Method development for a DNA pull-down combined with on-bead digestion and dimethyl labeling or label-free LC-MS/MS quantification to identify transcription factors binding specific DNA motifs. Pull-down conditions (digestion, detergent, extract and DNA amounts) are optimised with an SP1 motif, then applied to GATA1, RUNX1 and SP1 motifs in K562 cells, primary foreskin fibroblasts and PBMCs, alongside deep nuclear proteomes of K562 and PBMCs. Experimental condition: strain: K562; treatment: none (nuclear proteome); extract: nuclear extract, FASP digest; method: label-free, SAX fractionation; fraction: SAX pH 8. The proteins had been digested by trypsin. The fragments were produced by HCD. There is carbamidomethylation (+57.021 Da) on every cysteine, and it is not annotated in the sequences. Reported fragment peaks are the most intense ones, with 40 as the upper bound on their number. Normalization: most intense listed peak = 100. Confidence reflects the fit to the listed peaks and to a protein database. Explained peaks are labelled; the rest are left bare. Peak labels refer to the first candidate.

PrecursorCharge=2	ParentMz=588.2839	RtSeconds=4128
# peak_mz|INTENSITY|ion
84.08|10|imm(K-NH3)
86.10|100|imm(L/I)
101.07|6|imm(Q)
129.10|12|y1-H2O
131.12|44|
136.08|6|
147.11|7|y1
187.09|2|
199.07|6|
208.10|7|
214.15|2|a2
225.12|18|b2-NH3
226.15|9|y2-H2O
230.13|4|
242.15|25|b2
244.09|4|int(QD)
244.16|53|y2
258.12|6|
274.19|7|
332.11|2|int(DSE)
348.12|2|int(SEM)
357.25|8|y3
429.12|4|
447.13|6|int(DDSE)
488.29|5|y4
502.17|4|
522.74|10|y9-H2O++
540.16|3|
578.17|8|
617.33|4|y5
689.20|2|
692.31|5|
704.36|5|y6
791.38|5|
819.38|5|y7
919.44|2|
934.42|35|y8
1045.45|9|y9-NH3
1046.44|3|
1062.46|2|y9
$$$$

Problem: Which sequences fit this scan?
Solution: LQDDSEMLPK - 99%